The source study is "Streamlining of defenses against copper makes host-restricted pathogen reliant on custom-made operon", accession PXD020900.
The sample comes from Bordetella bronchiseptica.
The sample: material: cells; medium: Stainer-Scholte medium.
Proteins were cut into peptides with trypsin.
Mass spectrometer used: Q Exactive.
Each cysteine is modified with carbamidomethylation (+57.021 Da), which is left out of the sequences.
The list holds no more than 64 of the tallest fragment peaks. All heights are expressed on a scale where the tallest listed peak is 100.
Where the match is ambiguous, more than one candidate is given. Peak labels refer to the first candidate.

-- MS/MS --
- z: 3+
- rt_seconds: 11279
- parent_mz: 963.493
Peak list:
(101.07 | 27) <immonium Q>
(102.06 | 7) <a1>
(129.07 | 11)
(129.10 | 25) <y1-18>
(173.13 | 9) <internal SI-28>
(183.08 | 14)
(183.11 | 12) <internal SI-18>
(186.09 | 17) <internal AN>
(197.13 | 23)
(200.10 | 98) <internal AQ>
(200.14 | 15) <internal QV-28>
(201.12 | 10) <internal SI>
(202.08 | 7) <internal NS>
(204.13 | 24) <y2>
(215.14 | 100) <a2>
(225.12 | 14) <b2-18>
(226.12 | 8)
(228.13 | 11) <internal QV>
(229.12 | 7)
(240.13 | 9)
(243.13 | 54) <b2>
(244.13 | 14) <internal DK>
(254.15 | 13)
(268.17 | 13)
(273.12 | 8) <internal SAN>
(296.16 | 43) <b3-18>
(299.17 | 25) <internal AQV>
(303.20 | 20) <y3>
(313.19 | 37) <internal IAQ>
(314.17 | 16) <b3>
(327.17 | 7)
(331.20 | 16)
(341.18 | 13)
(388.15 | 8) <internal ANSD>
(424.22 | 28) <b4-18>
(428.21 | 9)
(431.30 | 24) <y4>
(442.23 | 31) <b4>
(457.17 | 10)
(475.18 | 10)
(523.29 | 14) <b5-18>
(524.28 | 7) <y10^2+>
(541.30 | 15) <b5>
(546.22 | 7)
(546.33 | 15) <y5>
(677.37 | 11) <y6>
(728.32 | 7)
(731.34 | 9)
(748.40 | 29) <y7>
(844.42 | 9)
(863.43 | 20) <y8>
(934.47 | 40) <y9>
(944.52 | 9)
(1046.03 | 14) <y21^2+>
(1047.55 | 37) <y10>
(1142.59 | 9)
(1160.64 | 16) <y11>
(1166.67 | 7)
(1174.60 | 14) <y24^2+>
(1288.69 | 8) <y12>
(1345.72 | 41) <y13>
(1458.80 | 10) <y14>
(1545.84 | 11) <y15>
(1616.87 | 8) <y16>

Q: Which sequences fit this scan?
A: EIAQVGSISANSDASIGQIIADAMDKVGK
Posterior probability: 99%

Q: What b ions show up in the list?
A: b2, b3, b4 and b5.

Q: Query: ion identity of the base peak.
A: The peak at m/z 215.14 is a2: the first 2 residues (EI), charge 1+, minus CO.

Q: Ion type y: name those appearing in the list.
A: y2, y3, y4, y5, y6, y7, y8, y9, y10, y11, y12, y13, y14, y15, y16, y21 and y24.